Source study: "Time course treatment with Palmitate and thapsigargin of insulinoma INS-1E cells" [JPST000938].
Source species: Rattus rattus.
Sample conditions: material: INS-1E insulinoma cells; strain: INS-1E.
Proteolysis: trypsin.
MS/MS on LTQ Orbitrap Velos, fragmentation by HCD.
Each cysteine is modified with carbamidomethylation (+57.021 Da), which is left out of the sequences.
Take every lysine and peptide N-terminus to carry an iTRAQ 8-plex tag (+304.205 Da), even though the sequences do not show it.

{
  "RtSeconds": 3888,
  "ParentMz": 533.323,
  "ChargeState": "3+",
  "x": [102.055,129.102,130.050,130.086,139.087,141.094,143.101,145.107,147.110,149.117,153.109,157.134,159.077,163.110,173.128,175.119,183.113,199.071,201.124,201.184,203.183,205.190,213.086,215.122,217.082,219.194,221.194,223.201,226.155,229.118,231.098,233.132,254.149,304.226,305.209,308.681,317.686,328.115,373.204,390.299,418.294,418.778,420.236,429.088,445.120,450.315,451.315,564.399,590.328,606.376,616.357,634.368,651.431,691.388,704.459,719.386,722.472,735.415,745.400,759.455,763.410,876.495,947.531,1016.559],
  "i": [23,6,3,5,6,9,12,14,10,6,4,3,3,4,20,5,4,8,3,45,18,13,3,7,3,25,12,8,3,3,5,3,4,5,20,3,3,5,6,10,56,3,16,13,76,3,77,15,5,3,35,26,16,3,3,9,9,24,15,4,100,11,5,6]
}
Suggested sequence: IDTEIASLK - 0.99
Mods: only the fixed ones | Molecular formula: C57[13C]14H124N16[15N]2O22 | Monoisotopic mass: 1596.9548 Da | Explained intensity: 57% | Backbone bonds with an ion: 7 of 8 | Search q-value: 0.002 | Observed mass: 1596.947 Da | Residues whose order the peaks leave open: D2-T3
Explained peaks:
E immonium	102.055
int(AS)	159.077
int(SL-CO)	173.128
int(SL-H2O)	183.113
int(DT-H2O)	199.071
int(SL)	201.124
int(TE-H2O)	213.086
int(DT)	217.082
int(TE)	231.098
tag ion	305.209
a1+	390.299
b1+	418.294
y1+	451.315
y2+	564.399
a3+	606.376
b3-H2O+	616.357
b3+	634.368
y3+	651.431
y4-H2O+	704.459
y4+	722.472
a4+	735.415
b4-H2O+	745.400
b4+	763.410
b5+	876.495
b6+	947.531
b7-H2O+	1016.559